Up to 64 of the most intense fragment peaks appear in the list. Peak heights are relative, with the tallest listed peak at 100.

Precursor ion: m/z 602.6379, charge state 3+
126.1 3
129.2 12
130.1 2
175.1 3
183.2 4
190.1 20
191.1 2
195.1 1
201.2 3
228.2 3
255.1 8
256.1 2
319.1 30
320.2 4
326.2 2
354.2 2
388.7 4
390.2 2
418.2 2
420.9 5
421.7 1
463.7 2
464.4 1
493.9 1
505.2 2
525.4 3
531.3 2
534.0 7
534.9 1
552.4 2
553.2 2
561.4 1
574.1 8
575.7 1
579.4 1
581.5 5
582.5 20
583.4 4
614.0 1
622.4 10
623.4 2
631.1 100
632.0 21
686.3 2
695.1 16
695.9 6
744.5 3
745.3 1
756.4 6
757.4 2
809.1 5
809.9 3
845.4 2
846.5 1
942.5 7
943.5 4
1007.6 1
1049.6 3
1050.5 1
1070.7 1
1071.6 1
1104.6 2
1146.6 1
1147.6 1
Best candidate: [Acetyl]-M[Oxidation]EVKPPPGRPQPDSGR
Posterior probability: 0.99
Not ruled out: none
Modifications: acetylation on the N-terminus and oxidation on M1; Chemical formula: C76H124N24O25S; Monoisotopic mass: 1804.8890 Da; Error: +1.6 ppm; Share of listed intensity explained: 55%; From protein: Heterogeneous nuclear ribonucleoprotein A3 (Hnrnpa3, Q8BG05); Measured neutral mass: 1804.892 Da; Stretches of unproven order: E2-V3, P6-R9, P10-Q11, P12-G15
Assigned peaks:
- y1, 175.1
- b1, 190.1
- y3 or b2, 319.1
- y11^3+, 388.7
- y5, 531.3
- y11^2+, 582.5
- y12^2+, 631.1
- y13^2+, 695.1
- y7, 756.4
- y7 isotope, 757.4
- y15^2+, 809.1
- y10-NH3, 1049.6

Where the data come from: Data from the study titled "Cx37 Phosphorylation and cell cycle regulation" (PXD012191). Species: Mus musculus. Experimental condition: strain: iRin37-WT (rat insulinoma cell line); material: cells, immunoprecipitated Cx37 gel band; genotype: doxycycline-inducible wild type Cx37; time: 24 h doxycycline induction; extract: Cx37 immunoprecipitation, in-gel trypsin digest. Data were collected on Orbitrap Fusion Lumos. Low-resolution MS/MS; allow 0.5 m/z on fragment masses.